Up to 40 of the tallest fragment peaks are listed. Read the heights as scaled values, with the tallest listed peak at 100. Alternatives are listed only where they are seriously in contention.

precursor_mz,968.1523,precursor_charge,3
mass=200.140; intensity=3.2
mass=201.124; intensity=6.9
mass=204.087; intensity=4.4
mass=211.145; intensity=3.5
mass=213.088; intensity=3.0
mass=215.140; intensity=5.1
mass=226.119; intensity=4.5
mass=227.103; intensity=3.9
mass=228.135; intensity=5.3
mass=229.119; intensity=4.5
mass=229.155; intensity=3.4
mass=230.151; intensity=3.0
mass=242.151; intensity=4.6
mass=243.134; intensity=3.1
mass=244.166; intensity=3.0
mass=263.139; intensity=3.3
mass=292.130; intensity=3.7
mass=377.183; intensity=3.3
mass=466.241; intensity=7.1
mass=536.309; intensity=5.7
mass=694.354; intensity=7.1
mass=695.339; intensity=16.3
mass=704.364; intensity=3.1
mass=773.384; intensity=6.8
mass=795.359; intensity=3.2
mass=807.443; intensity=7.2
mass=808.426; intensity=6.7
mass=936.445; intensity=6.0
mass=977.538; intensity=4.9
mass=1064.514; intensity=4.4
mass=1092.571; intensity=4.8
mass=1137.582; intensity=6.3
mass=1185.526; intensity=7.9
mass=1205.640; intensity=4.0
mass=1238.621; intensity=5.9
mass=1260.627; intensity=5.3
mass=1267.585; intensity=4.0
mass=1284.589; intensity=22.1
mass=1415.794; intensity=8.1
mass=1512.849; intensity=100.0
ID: ATDSLPGKFEDVYQLTSELLGEGAYAK - 60%
Explained peaks:
200.140,y2-H2O+
201.124,y2-NH3+
695.339,y7+
808.426,y8+
1137.582,y11+
1238.621,y12+
1260.627,b12+

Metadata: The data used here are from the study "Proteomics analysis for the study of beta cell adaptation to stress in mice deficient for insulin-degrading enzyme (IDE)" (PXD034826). The specimen is from Mus musculus. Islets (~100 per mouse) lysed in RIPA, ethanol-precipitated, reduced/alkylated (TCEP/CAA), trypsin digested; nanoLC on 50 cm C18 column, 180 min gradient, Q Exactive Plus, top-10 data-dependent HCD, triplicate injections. Sample conditions: strain: NOD; material: pancreatic islets. Digestion: trypsin. Charge deconvolution was applied to those fragments whose charge was readable.